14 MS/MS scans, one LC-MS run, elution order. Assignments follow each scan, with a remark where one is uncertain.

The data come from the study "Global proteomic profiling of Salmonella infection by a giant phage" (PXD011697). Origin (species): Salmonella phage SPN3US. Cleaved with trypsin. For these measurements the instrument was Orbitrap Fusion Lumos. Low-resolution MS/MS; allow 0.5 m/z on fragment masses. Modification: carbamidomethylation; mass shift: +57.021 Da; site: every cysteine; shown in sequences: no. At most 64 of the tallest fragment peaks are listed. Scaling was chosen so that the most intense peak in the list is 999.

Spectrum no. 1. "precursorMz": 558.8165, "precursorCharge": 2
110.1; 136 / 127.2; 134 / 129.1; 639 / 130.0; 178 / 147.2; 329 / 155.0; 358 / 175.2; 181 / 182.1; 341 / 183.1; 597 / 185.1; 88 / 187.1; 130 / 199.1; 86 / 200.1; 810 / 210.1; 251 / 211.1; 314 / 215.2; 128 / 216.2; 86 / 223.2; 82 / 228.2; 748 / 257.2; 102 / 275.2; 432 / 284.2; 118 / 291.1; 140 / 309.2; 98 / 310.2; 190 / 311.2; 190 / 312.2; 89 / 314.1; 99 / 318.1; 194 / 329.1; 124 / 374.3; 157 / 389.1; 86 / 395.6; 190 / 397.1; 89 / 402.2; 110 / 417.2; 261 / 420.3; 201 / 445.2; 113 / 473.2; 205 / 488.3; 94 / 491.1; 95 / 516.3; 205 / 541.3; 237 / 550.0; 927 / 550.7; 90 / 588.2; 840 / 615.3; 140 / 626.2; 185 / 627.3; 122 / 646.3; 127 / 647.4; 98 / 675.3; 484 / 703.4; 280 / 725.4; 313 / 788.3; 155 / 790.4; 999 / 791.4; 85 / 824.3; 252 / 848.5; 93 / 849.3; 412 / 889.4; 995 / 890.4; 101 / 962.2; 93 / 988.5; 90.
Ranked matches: {"QVVSDDVVKK": 0.99}
Monoisotopic mass: 1115.6186 Da | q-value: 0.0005
Explained peaks: 129.1: y1-H2O, 147.2: y1, 200.1: a2, 210.1: b2-H2O, 211.1: b2-NH3, 228.2: b2, 257.2: y2-H2O, 275.2: y2, 309.2: b3-H2O, 310.2: b3-NH3, 374.3: y3, 397.1: b4-NH3, 445.2: y8^2, 473.2: y4, 550.0: prec-H2O^2, 588.2: y5, 626.2: b6-H2O, 703.4: y6, 725.4: b7-H2O, 790.4: y7, 791.4: y7 13C, 889.4: y8, 890.4: y8 13C, 988.5: y9

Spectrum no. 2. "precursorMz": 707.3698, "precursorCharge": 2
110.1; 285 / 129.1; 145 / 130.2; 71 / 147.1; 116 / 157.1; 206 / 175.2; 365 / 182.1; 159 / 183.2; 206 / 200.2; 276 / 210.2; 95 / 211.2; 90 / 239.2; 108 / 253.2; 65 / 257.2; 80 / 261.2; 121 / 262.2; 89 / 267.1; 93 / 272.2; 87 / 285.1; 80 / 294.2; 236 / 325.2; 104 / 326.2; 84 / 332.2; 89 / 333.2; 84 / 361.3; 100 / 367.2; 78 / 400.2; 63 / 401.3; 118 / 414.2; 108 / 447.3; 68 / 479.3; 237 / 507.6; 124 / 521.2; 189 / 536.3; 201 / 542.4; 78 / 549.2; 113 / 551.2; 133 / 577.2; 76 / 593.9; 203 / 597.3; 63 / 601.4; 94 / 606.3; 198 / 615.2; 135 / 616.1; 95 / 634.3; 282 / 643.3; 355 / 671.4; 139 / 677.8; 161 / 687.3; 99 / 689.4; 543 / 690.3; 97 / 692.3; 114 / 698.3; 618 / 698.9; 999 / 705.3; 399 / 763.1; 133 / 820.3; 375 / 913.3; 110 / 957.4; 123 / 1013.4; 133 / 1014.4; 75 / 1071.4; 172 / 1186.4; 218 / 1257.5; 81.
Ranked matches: {"RPATEEEAELLR": 0.90}
Monoisotopic mass: 1412.7260 Da | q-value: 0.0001
Explained peaks: 129.1: a1, 157.1: y1-H2O, 175.2: y1, 325.2: b3, 401.3: y3, 601.4: y5, 698.3: prec-H2O^2, 1013.4: b9, 1014.4: b9 13C, 1257.5: y11

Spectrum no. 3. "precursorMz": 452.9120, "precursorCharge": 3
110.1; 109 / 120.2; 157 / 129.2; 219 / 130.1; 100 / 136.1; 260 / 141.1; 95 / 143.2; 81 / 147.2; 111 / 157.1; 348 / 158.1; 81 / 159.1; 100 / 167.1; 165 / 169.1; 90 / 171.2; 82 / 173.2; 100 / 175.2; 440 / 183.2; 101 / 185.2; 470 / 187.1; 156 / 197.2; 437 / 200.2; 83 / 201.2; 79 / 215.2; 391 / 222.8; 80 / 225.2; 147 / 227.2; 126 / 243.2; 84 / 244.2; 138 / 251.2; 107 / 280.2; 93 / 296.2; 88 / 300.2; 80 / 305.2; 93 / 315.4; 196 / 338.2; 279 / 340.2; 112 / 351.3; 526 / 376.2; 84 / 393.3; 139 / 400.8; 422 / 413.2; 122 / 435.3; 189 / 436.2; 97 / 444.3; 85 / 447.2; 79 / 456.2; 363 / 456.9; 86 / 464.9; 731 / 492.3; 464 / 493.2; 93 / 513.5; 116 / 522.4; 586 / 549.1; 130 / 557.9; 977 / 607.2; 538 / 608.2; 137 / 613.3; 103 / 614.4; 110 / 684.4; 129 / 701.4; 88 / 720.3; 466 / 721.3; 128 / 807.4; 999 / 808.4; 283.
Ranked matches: {"ELADQVAGELRR": 0.99}
Monoisotopic mass: 1355.7157 Da | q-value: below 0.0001
Explained peaks: 157.1: y1-H2O, 175.2: y1, 215.2: a2, 222.8: y3^2, 225.2: b2-H2O, 243.2: b2, 296.2: b3-H2O, 351.3: y6^2, 400.8: y7^2, 444.3: y3, 447.2: prec-H2O^3, 464.9: y8^2, 522.4: y9^2, 557.9: y10^2, 613.3: y5-NH3, 614.4: y11^2, 701.4: y6

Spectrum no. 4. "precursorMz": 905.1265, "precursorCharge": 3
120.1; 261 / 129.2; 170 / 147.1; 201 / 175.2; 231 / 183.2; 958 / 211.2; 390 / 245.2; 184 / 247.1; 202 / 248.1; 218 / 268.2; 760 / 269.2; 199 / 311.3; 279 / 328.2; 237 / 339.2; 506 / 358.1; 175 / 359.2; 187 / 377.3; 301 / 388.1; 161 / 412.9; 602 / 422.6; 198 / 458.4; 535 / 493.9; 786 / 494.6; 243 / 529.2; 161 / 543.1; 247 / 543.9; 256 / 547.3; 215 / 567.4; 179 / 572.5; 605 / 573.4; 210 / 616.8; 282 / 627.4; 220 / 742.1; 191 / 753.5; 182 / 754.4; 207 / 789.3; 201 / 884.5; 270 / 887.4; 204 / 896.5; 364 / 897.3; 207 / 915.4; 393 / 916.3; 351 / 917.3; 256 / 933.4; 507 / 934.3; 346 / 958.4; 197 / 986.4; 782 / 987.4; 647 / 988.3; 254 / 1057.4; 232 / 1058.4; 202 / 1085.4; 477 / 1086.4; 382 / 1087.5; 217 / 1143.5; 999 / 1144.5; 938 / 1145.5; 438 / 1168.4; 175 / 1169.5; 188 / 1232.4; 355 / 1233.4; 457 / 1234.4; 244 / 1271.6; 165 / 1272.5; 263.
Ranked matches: {"RLEEVGCAAVM(ox)PLGAPIGSNQGLETK": 0.99}
Monoisotopic mass: 2712.3575 Da | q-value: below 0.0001
Explained peaks: 147.1: y1, 248.1: y2, 359.2: y3-H2O, 377.3: y3, 422.6: b7^2, 458.4: b8^2, 493.9: b9^2, 529.2: y5-H2O, 543.1: b10^2, 547.3: y5, 572.5: y11^2, 616.8: b11^2, 627.4: b5 or y13-H2O^2, 789.3: y7, 915.4: b8, 933.4: y9, 934.3: y9 13C, 958.4: a9, 986.4: b9, 1085.4: b10, 1086.4: b10 13C, 1143.5: y11, 1169.5: b23^2, 1232.4: b11, 1233.4: b24^2, 1271.6: y13

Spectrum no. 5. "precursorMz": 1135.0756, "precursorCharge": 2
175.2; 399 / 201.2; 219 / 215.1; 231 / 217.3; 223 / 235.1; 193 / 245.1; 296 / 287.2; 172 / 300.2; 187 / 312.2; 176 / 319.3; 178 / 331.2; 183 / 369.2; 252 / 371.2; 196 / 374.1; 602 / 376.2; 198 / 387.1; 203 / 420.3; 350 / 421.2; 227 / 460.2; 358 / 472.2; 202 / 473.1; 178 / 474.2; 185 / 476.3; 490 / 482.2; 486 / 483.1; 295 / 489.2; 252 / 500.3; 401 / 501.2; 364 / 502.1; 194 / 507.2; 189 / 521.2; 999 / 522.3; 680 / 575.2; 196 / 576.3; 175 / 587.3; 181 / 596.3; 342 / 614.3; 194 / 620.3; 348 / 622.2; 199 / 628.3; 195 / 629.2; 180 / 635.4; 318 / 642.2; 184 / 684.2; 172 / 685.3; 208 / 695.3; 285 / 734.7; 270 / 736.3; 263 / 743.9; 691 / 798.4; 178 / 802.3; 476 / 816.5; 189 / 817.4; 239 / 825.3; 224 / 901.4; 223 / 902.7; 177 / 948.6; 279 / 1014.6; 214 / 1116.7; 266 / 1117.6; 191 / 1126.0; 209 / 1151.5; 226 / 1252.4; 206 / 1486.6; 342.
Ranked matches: {"MIEFVYPHTHLVAGVDEVGR": 0.99}
Monoisotopic mass: 2268.1361 Da | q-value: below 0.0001
Explained peaks: 175.2: y1, 215.1: y2-NH3, 245.1: b2, 331.2: y3, 374.1: b3, 460.2: y4, 521.2: b4, 575.2: y5, 620.3: b5, 628.3: b10^2, 695.3: y13^2, 743.9: y14^2, 798.4: b14^2, 802.3: y8, 816.5: y15-H2O^2, 825.3: y15^2, 901.4: y9, 948.6: y17^2, 1014.6: y10, 1126.0: prec-H2O^2, 1151.5: y11, 1486.6: y14

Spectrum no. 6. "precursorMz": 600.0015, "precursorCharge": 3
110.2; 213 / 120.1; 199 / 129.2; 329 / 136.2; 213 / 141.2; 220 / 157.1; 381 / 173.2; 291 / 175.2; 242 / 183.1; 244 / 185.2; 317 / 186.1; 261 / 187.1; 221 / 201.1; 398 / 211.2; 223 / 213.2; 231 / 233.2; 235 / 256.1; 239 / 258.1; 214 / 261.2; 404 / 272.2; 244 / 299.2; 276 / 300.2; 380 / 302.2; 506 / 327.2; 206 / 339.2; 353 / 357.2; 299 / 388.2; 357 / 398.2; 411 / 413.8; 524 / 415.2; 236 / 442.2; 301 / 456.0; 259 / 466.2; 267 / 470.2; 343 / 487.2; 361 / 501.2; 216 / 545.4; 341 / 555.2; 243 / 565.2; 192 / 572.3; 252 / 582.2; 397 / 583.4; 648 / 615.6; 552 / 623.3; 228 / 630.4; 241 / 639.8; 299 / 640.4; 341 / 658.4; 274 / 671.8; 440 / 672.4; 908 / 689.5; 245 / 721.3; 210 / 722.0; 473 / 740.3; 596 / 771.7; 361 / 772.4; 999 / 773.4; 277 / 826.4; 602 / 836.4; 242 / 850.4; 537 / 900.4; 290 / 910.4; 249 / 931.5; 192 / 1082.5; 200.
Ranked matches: {"VGVTVLM(ox)ATHDIGLISR": 0.99}
Monoisotopic mass: 1796.9819 Da | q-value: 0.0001
Explained peaks: 110.2: imm(H), 129.2: a2, 157.1: b2, 175.2: y1, 256.1: b3, 339.2: b4-H2O, 357.2: b4, 456.0: y8^2, 545.4: y5, 615.6: y11^2, 658.4: y6, 671.8: y12^2, 721.3: y13^2, 772.4: y14^2, 850.4: y16^2, 910.4: y8, 1082.5: y10

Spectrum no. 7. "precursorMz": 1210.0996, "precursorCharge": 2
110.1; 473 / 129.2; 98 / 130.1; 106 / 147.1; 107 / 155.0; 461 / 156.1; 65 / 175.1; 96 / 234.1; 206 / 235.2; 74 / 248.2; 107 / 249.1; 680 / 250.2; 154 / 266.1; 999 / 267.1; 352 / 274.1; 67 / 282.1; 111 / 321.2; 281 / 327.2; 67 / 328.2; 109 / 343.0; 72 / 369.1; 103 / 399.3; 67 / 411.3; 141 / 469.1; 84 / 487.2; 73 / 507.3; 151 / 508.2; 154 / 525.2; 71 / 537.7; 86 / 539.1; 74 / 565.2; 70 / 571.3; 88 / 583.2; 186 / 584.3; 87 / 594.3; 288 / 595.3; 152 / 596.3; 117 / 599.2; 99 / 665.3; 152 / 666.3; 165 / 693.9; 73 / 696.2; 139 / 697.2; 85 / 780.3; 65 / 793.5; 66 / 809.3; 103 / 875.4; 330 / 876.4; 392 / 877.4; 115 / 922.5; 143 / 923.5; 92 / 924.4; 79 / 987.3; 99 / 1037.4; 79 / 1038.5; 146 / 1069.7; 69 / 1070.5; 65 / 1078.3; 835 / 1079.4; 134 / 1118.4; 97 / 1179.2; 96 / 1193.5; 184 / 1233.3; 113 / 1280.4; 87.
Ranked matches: {"HQPPSEGDILLDNQPLASWSSK": 0.90}
Monoisotopic mass: 2418.1816 Da | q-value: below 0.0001
Explained peaks: 129.2: y1-H2O, 130.1: y1-NH3, 147.1: y1, 234.1: y2, 248.2: b2-H2O, 249.1: b2-NH3, 266.1: b2, 321.2: y3, 507.3: y4, 594.3: y5, 665.3: y6, 875.4: y8

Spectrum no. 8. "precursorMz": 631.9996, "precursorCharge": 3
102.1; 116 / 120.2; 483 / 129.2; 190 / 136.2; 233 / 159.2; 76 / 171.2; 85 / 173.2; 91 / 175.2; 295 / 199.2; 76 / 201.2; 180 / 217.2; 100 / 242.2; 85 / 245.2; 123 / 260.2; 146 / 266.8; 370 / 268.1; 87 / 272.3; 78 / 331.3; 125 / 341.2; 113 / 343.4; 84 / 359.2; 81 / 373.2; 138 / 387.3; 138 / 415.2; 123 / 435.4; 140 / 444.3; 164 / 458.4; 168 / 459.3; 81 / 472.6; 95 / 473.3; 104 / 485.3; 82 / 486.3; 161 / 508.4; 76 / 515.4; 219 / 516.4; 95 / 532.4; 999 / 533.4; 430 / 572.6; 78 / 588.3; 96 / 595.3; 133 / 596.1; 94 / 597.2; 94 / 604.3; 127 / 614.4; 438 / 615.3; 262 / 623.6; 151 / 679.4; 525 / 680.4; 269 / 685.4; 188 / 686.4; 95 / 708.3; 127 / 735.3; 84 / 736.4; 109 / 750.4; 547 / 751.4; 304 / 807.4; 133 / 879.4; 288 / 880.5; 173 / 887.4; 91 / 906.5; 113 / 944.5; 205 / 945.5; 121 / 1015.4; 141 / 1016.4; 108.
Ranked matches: {"KPFAAVASDGAEAFPFLR": 0.99}
Monoisotopic mass: 1892.9785 Da | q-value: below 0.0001
Explained peaks: 120.2: imm(F), 175.2: y1, 266.8: y4^2, 343.4: b7^2, 373.2: b3, 435.4: y3 or b9-H2O^2, 444.3: b4 or b9^2, 508.4: b11^2, 515.4: b5, 516.4: b5 13C, 532.4: y4, 533.4: y4 13C, 572.6: b12^2, 614.4: b6, 679.4: y5, 680.4: y5 13C, 685.4: b7, 686.4: b7 13C, 750.4: y6, 751.4: y6 13C, 879.4: y7, 880.5: y7 13C, 887.4: b9, 944.5: b10, 945.5: b10 13C

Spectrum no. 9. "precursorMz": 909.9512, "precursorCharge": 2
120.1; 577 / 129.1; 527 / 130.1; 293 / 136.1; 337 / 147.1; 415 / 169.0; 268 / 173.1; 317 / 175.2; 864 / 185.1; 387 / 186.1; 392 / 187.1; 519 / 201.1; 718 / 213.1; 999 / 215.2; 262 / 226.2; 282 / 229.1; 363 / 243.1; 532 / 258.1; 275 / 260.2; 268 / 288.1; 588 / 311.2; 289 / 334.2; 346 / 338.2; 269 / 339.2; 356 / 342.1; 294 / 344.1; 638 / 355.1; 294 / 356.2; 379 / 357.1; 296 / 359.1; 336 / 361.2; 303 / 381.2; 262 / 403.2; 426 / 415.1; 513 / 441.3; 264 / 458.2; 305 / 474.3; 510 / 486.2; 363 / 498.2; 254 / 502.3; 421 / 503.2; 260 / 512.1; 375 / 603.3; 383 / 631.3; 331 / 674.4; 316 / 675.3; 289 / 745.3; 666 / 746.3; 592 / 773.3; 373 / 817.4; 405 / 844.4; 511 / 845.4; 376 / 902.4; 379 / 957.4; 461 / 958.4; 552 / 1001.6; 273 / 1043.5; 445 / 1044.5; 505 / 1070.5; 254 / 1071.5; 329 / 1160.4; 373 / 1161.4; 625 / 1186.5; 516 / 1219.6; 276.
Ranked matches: {"ANPDMASMVEGIELTLK": 0.45, "ANPDMAAM(ox)VEGIELTLK": 0.45}
The evidence is split between these peptides.
Explained peaks, taking the likeliest candidate: 129.1: y1-H2O, 147.1: y1, 169.0: b2-NH3, 186.1: b2, 260.2: y2, 361.2: y3, 381.2: b4-NH3, 474.3: y4, 512.1: b5-NH3, 603.3: y5, 773.3: y7, 817.4: y15^2, 902.4: y8, 1001.6: y9, 1219.6: y11

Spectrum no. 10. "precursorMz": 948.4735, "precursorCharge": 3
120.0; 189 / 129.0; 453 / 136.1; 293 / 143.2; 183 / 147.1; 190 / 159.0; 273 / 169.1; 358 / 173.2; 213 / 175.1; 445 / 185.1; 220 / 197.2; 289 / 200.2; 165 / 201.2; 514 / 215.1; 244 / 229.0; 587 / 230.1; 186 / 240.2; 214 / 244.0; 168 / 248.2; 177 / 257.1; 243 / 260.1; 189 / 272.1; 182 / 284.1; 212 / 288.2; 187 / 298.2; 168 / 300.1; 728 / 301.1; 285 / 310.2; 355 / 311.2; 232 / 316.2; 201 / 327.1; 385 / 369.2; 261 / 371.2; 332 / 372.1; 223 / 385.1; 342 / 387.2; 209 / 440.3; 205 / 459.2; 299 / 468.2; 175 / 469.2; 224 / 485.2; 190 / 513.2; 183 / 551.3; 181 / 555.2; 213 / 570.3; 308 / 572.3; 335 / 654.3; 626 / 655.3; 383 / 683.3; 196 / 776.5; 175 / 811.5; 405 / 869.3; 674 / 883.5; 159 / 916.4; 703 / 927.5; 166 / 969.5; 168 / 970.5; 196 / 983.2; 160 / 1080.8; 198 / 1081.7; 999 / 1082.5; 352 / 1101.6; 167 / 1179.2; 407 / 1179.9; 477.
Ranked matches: {"(pyro)-QQSLDQQFANLKADDEISEQLAQLK": 0.90}
Monoisotopic mass: 2842.3985 Da | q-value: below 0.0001
Explained peaks: 120.0: imm(F), 129.0: y1-H2O, 147.1: y1, 240.2: b2, 260.1: y2, 327.1: b3, 371.2: y3-NH3, 440.3: b4, 459.2: y4, 555.2: b5, 572.3: y5, 683.3: b6 or y6-NH3, 916.4: y8, 1080.8: y19^2

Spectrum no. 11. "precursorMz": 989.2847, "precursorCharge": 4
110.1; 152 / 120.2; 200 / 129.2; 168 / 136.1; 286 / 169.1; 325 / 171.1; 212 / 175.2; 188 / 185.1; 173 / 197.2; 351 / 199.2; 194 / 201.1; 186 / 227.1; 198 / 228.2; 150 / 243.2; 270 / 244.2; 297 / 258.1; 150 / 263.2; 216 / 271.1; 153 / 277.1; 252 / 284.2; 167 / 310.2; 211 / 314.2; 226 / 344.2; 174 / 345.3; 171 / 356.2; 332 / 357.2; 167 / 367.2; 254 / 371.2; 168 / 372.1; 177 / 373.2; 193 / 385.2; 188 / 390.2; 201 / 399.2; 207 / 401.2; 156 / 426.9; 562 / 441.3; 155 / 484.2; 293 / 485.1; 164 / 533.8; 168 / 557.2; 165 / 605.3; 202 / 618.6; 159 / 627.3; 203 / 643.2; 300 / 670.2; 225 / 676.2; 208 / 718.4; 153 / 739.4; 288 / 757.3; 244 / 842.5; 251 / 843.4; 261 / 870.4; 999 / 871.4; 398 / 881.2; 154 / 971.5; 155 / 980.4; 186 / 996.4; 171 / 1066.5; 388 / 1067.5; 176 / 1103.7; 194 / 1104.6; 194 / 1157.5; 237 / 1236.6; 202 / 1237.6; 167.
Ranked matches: {"RVTEALSIPVIGIGAGNVTDGQILVMHDAFGITGGHIPK": 0.90}
Monoisotopic mass: 3953.1197 Da | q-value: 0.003
Explained peaks: 110.1: imm(H), 244.2: y2, 484.2: b9^2, 533.8: b10^2, 557.2: b5, 670.2: b6, 739.4: b7-H2O or b15^2, 757.3: b7, 842.5: a8, 870.4: b8, 871.4: b8 13C, 996.4: y19^2 or y30^3, 1066.5: b10, 1067.5: b10 13C, 1236.6: b12

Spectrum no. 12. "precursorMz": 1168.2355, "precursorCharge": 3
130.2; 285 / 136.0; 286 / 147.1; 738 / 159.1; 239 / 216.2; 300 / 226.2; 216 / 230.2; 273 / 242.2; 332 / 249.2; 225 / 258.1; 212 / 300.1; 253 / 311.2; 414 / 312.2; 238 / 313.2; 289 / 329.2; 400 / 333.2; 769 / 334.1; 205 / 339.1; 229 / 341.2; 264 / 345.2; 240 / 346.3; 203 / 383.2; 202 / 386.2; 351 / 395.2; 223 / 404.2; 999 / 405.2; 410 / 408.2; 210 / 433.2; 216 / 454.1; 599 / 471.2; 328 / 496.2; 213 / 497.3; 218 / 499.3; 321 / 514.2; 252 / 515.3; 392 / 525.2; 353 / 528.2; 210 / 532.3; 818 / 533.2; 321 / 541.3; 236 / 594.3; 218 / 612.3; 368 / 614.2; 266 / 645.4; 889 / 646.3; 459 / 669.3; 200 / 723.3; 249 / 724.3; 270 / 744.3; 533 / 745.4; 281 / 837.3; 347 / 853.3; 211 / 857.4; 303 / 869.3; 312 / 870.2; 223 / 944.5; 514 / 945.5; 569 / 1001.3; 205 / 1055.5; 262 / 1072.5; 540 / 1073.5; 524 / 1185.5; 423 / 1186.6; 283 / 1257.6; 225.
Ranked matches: {"YLSDETQYFCPAGLDASQEAALQSLVLQAWK": 0.90}
Monoisotopic mass: 3501.6762 Da | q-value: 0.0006
Explained peaks: 136.0: imm(Y), 147.1: y1, 159.1: imm(W), 249.2: a2, 333.2: y2, 386.2: y3-H2O, 404.2: y3, 514.2: y4-H2O, 532.3: y4, 533.2: y4 13C, 645.4: y5, 646.3: y5 13C, 744.3: y6, 745.4: y6 13C, 837.3: b7, 857.4: y7, 944.5: y8, 1055.5: y9-NH3, 1072.5: y9, 1185.5: y10, 1186.6: y10 13C

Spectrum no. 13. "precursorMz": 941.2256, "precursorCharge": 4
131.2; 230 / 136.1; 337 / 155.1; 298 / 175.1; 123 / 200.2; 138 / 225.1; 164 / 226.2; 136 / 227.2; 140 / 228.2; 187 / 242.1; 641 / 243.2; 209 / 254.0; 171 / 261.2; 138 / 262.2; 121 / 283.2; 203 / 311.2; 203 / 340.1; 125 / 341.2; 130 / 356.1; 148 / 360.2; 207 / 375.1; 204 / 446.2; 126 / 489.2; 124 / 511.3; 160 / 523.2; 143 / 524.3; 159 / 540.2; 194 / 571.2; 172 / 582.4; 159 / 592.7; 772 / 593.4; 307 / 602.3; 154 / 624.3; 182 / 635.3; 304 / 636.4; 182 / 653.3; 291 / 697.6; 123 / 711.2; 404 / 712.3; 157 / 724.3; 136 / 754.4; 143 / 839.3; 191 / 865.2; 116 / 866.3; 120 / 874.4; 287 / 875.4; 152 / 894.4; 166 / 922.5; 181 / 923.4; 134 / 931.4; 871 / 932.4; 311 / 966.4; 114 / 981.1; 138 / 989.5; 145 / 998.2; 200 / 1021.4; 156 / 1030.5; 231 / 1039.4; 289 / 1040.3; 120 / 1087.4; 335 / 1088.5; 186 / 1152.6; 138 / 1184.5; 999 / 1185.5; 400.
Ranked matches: {"LQPGQGAEIADTVIQNLLM(ox)NLNVEPGVGYSTYGQR": 0.90}
Monoisotopic mass: 3760.8730 Da | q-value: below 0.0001
Explained peaks: 136.1: imm(Y), 175.1: y1, 242.1: b2, 311.2: a3, 356.1: y6^2, 360.2: y3, 523.2: y4, 524.3: b5, 592.7: y11^2, 624.3: y5 or a7, 635.3: b7-NH3, 711.2: y6, 712.3: y6 13C, 874.4: y7, 875.4: y7 13C, 894.4: b9, 922.5: b18-H2O^2, 931.4: y8, 932.4: y8 13C, 1030.5: y9, 1087.4: y10, 1088.5: y10 13C, 1184.5: y11, 1185.5: y11 13C

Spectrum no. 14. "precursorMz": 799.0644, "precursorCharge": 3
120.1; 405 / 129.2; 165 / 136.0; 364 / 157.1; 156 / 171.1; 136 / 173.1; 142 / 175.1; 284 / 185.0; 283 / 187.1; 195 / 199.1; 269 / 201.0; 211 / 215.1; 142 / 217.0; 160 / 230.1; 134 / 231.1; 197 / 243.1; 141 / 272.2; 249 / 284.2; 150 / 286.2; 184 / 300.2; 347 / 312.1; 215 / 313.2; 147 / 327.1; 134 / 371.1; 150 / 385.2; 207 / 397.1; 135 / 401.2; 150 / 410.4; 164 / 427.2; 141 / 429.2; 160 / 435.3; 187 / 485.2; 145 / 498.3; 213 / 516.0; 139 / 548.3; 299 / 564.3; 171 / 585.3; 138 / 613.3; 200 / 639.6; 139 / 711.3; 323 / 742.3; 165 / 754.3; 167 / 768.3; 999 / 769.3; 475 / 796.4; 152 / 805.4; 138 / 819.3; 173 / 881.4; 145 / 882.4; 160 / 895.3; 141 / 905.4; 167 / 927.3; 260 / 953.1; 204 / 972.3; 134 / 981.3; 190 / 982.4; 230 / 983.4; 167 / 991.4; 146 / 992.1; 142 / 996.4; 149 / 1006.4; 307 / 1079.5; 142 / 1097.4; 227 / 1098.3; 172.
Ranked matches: {"SLIDMSGGGTISGNVTYEDILPR": 0.90}
Monoisotopic mass: 2394.1737 Da | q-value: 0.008
Explained peaks: 136.0: imm(Y), 173.1: a2, 175.1: y1, 201.0: b2, 272.2: y2, 286.2: a3, 385.2: y3, 401.2: a4, 429.2: b4, 498.3: y4, 613.3: y5, 742.3: y6, 905.4: y7, 1006.4: y8